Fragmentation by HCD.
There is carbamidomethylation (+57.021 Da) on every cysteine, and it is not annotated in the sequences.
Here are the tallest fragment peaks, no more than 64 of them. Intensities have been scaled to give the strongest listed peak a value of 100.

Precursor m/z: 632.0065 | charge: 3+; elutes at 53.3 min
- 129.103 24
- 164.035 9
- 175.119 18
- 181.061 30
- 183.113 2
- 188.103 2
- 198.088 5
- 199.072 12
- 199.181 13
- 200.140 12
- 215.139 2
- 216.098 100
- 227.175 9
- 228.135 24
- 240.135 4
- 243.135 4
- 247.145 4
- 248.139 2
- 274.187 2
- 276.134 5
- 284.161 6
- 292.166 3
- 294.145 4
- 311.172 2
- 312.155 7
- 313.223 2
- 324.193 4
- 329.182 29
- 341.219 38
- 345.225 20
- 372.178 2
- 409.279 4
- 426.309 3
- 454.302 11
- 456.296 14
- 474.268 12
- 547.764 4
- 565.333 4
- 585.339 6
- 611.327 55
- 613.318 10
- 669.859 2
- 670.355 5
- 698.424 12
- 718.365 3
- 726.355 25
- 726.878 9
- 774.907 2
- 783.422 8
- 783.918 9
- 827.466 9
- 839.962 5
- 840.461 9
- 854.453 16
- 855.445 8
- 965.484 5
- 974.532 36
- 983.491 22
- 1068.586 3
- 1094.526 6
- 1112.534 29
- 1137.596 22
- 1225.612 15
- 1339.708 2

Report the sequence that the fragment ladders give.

Precursor neutral mass is 1892.998 Da (m/z 632.0065, charge state 3+).

For the y series, read from the C-terminus and start from water plus a proton (19.018):
y1 175.119: +156.101 = R
y2 274.187: +99.068 = V
y3 345.225: +71.038 = A
y4 474.268: +129.043 = E
y5 611.327: +137.059 = H
y6 726.355: +115.028 = D
y7 854.453: +128.098 = K
y8 983.491: +129.038 = E
y9 1112.534: +129.043 = E
y10 1225.612: +113.078 = L/I
Spacing between the final y ion and MH+: 668.39 = a gap that this step does not resolve

The b series goes from the N-terminus, and its starting value is a proton (1.007):
b2 216.098: +215.091 = tentatively N + T, or Q + S, order unknown
b3 329.182: +113.084 = L/I

From b 329.182, y 1225.612 and the neutral mass: 340.22 = a gap that this step does not resolve

That gives <215.091>L<340.22>LEEKDHEAVR; these steps do not settle the rest. Leu and Ile weigh the same, so both are written L.

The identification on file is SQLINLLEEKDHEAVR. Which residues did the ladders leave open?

The gap of 215.091 is SQ, calculated 215.091.
The gap of 340.22 is INL, calculated 340.211.
Whole peptide: calculated 1892.996 Da, measured 1892.998.

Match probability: 0.99
Peaks accounted for: y1 = 175.119; a2 = 188.103; b2-18 = 198.088; b2-17 = 199.072; int(LI-28) = 199.181; int(IN-28) = 200.140; int(LE-28) = 215.139; b2 = 216.098; int(LI) = 227.175; int(IN) = 228.135; int(LE) = 243.135; y2 = 274.187; b3-18 = 311.172; b3-17 = 312.155; b3 = 329.182; int(LIN) = 341.219; y3 = 345.225; int(LEE) = 372.178; int(LINL) = 454.302; y4 = 474.268; y9-18^2+ = 547.764; y5 = 611.327; y10^2+ = 613.318; y11^2+ = 669.859; y12-17^2+ = 718.365; y6 = 726.355; y12^2+ = 726.878; y13-17^2+ = 774.907; y13^2+ = 783.422; y13^2+ iso1 = 783.918; y14^2+ = 839.962; y14^2+ iso1 = 840.461; y7 = 854.453; y8-18 = 965.484; y8 = 983.491; y9-18 = 1094.526; y9 = 1112.534; y10 = 1225.612